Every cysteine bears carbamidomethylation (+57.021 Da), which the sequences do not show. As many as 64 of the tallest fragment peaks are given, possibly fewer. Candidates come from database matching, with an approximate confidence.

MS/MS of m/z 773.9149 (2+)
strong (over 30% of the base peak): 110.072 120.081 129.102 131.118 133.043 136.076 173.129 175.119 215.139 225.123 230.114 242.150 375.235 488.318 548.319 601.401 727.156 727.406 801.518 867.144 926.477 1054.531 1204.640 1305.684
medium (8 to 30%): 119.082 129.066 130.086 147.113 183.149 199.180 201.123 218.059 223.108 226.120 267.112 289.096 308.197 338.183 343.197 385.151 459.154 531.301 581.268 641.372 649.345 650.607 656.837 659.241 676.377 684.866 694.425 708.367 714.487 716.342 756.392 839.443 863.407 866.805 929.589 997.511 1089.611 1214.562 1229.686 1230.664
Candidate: LQTDCQSLLISLR
Chance of being right: 99%
Lower-ranked matches: none
PTMs: only the fixed ones
Theoretical neutral mass: 1545.8185 Da
Mass error: -2.1 ppm
Matched intensity: 31%
Bond coverage: 9 of 12
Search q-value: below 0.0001
Protein's organism: Nematostella vectensis
Residues whose order the peaks leave open: L1-Q2, C5-Q6, S11-L12
Interpreted peaks: 175.119 = y1, 375.235 = y3, 488.318 = y4, 601.401 = y5, 714.487 = y6, 801.518 = y7, 1089.611 = y9, 1204.640 = y10, 1305.684 = y11, 242.150 = b2, 343.197 = b3, 708.367 = y12-H2O^2, 225.123 = b2-NH3, 133.043 = immonium C(cam)

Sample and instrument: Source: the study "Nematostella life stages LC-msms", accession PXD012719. Sample origin: Nematostella vectensis. Digestion of the proteins employed trypsin. MS instrument: Q Exactive | fragmentation: HCD.